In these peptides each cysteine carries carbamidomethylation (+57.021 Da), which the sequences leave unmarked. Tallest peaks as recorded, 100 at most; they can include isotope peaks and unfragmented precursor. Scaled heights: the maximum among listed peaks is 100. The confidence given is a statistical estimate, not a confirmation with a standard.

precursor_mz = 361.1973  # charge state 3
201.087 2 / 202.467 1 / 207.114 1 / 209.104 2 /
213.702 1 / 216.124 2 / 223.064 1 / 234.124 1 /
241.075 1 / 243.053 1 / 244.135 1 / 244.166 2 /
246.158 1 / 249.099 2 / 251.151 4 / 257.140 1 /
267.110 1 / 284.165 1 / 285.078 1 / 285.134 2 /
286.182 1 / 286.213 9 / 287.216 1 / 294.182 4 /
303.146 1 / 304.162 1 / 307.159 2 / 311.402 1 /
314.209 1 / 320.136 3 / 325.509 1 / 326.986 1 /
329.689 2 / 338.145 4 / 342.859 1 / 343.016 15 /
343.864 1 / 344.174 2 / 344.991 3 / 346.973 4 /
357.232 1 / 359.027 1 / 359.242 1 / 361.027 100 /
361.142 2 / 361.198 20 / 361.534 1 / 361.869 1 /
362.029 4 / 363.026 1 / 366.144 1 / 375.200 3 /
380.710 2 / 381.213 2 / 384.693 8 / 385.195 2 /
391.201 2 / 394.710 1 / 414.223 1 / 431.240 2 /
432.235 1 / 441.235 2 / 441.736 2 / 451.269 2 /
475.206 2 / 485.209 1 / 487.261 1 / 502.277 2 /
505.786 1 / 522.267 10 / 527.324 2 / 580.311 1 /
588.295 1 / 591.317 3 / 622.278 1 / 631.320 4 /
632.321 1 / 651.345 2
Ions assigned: 216.124 y3^2 | 286.213 a2 | 287.216 a2 13C | 294.182 y2 | 307.159 y5-18^2 | 314.209 b2 | 320.136 internal-HEA-18 | 338.145 internal-HEA | 361.198 precursor^3 | 361.534 precursor^3 13C | 361.869 precursor^3 13C2 | 384.693 y6^2 | 385.195 y6^2 13C | 394.710 b6^2 | 431.240 y3 | 432.235 y7-18^2 | 441.235 y7^2 | 441.736 y7^2 13C | 451.269 b3 | 475.206 internal-HEAH | 502.277 y4 | 580.311 b4 | 631.320 y5 | 632.321 y5 13C | 651.345 b5
Putative peptide: K(+72.02)LHEAHFK
Reliability: 90%
PTMs: lactylation on K1 | Molecular formula: C50H76N14O13 | Calculated mass: 1080.5716 Da | Precursor error: -1.4 ppm | Bonds covered: 6 of 7 | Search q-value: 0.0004 | Protein: Nucleolar and spindle-associated protein 1 (NUSAP1, Q9BXS6) | Precursor neutral mass: 1080.570 Da | Order taken from the database: F7-K8

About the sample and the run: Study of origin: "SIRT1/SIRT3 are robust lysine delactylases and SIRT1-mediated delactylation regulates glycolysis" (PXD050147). Organism(s): Homo sapiens. Conditions of this sample: strain: HepG2; material: cells; health: hepatoblastoma; genotype: SIRT1 knockout; extract: lysine lactylation peptide enrichment (pan anti-Kla). Protease for the digest: trypsin. Instrument = Q Exactive HF; fragmentation = HCD.